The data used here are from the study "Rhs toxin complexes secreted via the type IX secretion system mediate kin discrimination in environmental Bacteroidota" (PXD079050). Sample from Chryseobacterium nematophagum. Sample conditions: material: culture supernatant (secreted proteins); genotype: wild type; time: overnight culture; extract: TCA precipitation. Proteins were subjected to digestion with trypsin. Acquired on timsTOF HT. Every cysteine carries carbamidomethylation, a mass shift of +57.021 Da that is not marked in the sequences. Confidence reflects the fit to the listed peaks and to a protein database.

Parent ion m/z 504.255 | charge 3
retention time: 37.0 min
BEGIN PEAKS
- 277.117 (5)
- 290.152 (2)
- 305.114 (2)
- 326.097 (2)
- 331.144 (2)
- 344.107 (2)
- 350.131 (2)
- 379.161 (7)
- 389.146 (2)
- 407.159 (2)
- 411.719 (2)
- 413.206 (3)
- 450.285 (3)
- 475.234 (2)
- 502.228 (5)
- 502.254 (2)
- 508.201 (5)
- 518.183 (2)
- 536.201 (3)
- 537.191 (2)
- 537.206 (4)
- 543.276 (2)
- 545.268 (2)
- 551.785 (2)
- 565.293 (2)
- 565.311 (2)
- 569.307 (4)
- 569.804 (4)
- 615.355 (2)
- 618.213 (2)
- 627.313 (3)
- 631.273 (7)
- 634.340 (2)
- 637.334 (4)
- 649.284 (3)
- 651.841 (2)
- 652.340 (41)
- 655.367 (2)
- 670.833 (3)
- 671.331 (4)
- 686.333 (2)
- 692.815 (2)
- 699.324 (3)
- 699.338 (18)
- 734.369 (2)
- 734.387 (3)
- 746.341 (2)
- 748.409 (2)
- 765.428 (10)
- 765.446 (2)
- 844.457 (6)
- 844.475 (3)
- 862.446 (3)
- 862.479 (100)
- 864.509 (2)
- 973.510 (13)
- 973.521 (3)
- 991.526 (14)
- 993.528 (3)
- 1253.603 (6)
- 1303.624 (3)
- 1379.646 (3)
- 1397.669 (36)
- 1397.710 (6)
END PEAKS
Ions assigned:
450.285  y3 +RFK
565.311  y4 +D
652.340  y5 +S
765.428  y6 +L
862.479  y7 +P
991.526  y8 +E
569.804  y9^2+ +F
1253.603  y10 +D
627.313  y10^2+
670.833  y11^2+ +S
1397.669  y12 +G
699.338  y12^2+
649.284  b6
746.341  b7 +P
634.340  y5-18
748.409  y6-17
844.475  y7-18
973.510  y8-18
1379.646  y12-18
502.228  b5-18
631.273  b6-18
277.117  internal-FE
407.159  internal-GSDF
413.206  internal-PLSD
569.307  internal-PLSDR
671.331  y11^2+ isotope
Proposed peptides:
* IGSDFEPLSDRFK (near certain, 99%)
PTMs: none; Chemical formula: C68H103N17O22; Intensity explained: 75%; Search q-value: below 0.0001; Observed mass: 1509.743 Da; Order taken from the database: R11-K13